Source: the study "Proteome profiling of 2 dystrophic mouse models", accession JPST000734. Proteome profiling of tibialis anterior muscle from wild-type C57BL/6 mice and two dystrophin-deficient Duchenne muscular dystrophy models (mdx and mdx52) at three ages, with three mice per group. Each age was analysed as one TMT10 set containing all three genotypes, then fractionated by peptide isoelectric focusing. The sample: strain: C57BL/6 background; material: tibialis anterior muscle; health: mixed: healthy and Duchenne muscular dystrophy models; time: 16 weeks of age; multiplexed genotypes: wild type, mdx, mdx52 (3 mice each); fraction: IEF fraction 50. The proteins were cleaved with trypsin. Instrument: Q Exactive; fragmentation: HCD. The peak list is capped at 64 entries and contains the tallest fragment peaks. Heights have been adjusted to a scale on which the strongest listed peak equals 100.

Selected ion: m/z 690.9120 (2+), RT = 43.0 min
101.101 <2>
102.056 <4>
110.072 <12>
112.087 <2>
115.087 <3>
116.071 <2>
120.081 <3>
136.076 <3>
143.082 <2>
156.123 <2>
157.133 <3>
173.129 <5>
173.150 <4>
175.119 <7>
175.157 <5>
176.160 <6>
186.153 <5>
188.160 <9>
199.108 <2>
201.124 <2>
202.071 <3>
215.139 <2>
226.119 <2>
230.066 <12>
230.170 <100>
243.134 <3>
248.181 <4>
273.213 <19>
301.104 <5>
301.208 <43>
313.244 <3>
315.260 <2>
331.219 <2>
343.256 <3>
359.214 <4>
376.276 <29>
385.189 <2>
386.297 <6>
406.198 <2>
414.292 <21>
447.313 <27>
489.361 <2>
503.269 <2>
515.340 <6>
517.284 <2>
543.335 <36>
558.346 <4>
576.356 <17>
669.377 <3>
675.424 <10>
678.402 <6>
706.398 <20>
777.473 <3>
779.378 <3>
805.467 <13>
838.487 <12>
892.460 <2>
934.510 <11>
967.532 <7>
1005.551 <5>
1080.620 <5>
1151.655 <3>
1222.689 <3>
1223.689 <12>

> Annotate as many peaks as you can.
m/z 376.276: y1 +K[+229.1629]
m/z 447.313: y2 +A
m/z 576.356: y3 +E
m/z 675.424: y4 +V
m/z 838.487: y5 +Y
m/z 967.532: y6 +E
m/z 1080.620: y7 +L
m/z 301.208: b1 +[+229.1629]-A
m/z 414.292: b2 +L
m/z 543.335: b3 +E
m/z 706.398: b4 +Y
m/z 805.467: b5 +V
m/z 934.510: b6 +E
m/z 1005.551: b7 +A
m/z 558.346: y3-H2O
m/z 273.213: a1
m/z 386.297: a2
m/z 515.340: a3
m/z 678.402: a4
m/z 777.473: a5
m/z 215.139: int. LE-CO
m/z 243.134: int. LE
m/z 406.198: int. LEY
m/z 102.056: E immonium
m/z 136.076: Y immonium
m/z 230.170: tag ion

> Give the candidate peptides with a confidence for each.
[+229.1629]-ALEYVEAK[+229.1629]
Conf.: almost certain

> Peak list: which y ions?
y1, y2, y3, y4, y5, y6 and y7.

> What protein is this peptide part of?
Protein RRP5 homolog (Pdcd11, Q6NS46), residues 1849 to 1856.

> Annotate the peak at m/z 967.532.
m/z 967.532 = y6; the last 6 residues (EYVEAK), charge 1+.